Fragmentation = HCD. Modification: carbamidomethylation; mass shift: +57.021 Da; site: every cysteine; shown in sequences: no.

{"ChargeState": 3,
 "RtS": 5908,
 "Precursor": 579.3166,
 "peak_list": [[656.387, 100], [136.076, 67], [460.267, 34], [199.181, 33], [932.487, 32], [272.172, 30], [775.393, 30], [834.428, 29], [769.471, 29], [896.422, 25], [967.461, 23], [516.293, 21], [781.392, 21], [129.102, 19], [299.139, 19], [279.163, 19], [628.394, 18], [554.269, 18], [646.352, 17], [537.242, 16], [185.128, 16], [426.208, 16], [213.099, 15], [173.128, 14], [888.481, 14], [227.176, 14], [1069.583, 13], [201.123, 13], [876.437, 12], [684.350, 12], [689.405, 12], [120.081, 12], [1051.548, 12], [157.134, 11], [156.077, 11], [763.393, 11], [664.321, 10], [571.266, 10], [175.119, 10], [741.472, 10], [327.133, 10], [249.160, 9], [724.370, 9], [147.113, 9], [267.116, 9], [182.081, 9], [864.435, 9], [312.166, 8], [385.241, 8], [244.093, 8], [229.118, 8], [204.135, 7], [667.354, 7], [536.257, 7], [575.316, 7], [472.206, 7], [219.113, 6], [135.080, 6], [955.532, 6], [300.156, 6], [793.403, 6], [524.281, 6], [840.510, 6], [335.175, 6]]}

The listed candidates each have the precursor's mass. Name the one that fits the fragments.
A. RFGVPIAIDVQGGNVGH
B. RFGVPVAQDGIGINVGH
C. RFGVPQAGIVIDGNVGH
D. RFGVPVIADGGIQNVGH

D, sequence RFGVPVIADGGIQNVGH. For the b and y ions, the match counts are 6 for A, 7 for B, 7 for C and 18 for D.

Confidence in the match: 99%
Peaks accounted for:
- 656.387: b6
- 460.267: b4
- 769.471: b7
- 896.422: y9
- 967.461: y10
- 781.392: y8
- 279.163: b5(2+)
- 628.394: a6
- 554.269: y5
- 537.242: y5-NH3
- 426.208: y4
- 213.099: y2
- 1069.583: b11
- 120.081: immonium F
- 156.077: y1
- 741.472: a7
- 724.370: y7
- 312.166: y3
- 385.241: b7(2+)
- 244.093: int ADG
- 667.354: y6
- 955.532: b9
- 300.156: int IAD
- 840.510: b8